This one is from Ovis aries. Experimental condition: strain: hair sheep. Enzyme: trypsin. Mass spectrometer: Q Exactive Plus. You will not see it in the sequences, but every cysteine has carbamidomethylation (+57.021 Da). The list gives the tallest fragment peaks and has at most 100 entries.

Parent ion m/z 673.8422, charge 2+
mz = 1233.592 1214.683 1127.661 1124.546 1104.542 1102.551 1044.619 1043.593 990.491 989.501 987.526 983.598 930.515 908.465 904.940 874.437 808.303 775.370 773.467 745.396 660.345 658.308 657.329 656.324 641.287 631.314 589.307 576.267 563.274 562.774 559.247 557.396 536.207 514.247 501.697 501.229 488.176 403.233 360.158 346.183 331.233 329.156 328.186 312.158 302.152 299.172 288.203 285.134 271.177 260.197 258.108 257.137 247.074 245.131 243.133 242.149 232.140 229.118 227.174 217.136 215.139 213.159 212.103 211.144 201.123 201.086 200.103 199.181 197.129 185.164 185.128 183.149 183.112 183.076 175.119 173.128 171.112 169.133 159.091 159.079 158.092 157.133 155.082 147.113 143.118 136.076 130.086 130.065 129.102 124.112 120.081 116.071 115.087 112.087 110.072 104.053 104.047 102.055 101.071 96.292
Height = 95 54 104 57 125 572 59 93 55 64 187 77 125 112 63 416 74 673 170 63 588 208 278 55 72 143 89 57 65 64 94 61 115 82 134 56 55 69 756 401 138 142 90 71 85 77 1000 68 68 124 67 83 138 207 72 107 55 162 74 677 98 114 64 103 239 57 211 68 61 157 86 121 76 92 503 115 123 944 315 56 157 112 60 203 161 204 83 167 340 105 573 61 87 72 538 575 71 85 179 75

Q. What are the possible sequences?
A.
  LMDLVDAWDLR: near certain

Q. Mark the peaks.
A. imm. M = 104.053, imm. R-NH3 = 112.087, y1-NH3 = 158.092, imm. W = 159.091, y1 = 175.119, a2 = 217.136, b2 = 245.131, y2-NH3 = 271.177, y2 = 288.203, int. DLV = 328.186, b3 = 360.158, y3 = 403.233, int. DAWD = 488.176, y4 = 589.307, y5 = 660.345, y6 = 775.370, y7 = 874.437, y8 = 987.526, y9 = 1102.551, y10 = 1233.592